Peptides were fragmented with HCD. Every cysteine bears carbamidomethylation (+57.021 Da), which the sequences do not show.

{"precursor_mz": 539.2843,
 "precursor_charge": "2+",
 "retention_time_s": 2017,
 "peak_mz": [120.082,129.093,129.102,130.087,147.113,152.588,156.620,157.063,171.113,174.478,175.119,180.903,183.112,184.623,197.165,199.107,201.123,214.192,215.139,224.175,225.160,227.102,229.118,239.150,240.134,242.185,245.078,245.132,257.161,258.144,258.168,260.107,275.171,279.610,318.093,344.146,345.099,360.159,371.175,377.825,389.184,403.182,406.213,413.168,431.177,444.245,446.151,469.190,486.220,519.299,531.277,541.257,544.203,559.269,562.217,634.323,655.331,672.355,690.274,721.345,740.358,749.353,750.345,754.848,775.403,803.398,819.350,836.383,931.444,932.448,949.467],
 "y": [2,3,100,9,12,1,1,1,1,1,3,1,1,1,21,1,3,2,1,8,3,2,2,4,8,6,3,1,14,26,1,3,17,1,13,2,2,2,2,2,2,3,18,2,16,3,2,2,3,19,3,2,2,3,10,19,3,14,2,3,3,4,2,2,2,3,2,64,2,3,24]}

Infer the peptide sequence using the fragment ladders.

Given a precursor m/z of 539.2843 and a charge of 2+, the neutral mass equals 1076.554 Da.

Beginning at water plus a proton (19.018), read the y ions from the C-terminus:
y1 147.113: +128.095 = K
y2 275.171: +128.058 = Q
y3 406.213: +131.042 = M
y4 519.299: +113.086 = L/I
y5 634.323: +115.024 = D
y6 749.353: +115.030 = D
y7 836.383: +87.030 = S
y8 949.467: +113.084 = L/I
Mass difference, last y ion to MH+: 128.09 = K

Reading the b ions from the N-terminus, with a proton (1.007) as the start:
b2 242.185: +241.178 = maybe K + L/I; order not shown
b4 444.245: +202.060 = maybe A + M, or D + S; order not shown
b5 559.269: +115.024 = D
b6 672.355: +113.086 = L/I
b7 803.398: +131.043 = M
Subtracting water and the last b ion from MH+: 256.15 = maybe K + Q; order not shown

Matched peptide: KISDDLMQK. Calculated mass: 1076.554 Da. The ladders do not distinguish L from I.

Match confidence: very strong
Peak identities: 129.102 y1-H2O, 130.087 y1-NH3, 147.113 y1, 183.112 internal IS-H2O, 201.123 internal IS, 214.192 a2, 224.175 b2-H2O, 225.160 b2-NH3, 229.118 internal DL, 242.185 b2, 245.132 internal LM, 257.161 y2-H2O, 258.144 y2-NH3, 260.107 internal MQ, 275.171 y2, 318.093 internal SDD, 344.146 internal DDL, 360.159 internal DLM, 389.184 y3-NH3, 406.213 y3, 431.177 internal ISDD, 444.245 b4, 519.299 y4, 531.277 a5, 541.257 b5-H2O, 559.269 b5, 634.323 y5, 655.331 b6-NH3, 672.355 b6, 749.353 y6, 775.403 a7, 803.398 b7, 819.350 y7-NH3, 836.383 y7, 932.448 y8-NH3, 949.467 y8